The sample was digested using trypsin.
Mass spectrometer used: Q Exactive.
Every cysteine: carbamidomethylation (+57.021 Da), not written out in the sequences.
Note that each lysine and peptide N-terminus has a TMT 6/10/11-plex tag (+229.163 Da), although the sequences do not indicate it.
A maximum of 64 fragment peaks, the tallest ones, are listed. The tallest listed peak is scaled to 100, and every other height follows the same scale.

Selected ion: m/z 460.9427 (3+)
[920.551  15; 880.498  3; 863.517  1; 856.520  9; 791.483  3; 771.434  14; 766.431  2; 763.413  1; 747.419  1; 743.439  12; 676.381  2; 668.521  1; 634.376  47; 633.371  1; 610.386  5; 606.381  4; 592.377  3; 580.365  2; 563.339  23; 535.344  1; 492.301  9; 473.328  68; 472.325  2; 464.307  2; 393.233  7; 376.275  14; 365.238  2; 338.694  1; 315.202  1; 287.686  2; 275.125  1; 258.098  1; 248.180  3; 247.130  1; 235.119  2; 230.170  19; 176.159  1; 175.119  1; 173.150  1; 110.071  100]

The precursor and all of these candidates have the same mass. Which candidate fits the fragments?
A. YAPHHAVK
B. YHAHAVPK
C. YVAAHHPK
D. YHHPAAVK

YVAAHHPK, labeled C. Series b and y, matched ions: 2 for A, 3 for B, 8 for C and 2 for D.

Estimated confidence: secure
Explained peaks:
- 376.275: y(1)
- 473.328: y(2)
- 610.386: y(3)
- 393.233: b(1)
- 492.301: b(2)
- 563.339: b(3)
- 634.376: b(4)
- 771.434: b(5)
- 592.377: y(3)-H2O
- 365.238: a(1)
- 464.307: a(2)
- 535.344: a(3)
- 606.381: a(4)
- 743.439: a(5)
- 235.119: int HP
- 247.130: int HH-CO
- 275.125: int HH
- 110.071: immonium H
- 230.170: tag ion